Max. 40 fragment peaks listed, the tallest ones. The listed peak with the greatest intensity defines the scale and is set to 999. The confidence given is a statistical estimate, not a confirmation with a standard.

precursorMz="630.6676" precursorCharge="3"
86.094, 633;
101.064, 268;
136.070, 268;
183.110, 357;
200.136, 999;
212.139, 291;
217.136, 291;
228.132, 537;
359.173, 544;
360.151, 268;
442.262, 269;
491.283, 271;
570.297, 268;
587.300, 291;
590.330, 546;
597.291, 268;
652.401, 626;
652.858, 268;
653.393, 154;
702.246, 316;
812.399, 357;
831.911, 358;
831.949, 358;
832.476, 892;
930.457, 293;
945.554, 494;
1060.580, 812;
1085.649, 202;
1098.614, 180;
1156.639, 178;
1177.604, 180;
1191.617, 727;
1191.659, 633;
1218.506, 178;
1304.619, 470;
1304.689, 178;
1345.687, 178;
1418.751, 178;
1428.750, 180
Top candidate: NIMINLMDILEVDTKK (almost certain, 99%)
PTMs: none; Mass error: -10.2 ppm; Intensity explained: 51%; Bonds covered: 9 of 15; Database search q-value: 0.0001; From protein: Delta(24)-sterol reductase (DHCR24, Q15392); Neutral mass: 1888.981 Da; Order taken from the database: N1-I2, L10-V12, D13-K16
Annotated peaks: 491.283: y4 | 832.476: y7 | 945.554: y8 | 1060.580: y9 | 1191.617: y10 | 1304.689: y11 | 652.858: y11++ | 1418.751: y12 | 831.949: y14++ | 228.132: b2 | 359.173: b3 | 587.300: y10-H2O++ | 812.399: b7-H2O | 200.136: a2 | 86.094: Imm-L/I

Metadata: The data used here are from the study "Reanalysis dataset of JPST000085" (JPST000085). Sample origin: Homo sapiens. Experimental condition: strain: 585A1 induced pluripotent stem cell line; material: cells. Peptides were generated by digestion with trypsin. MS used: TripleTOF 5600.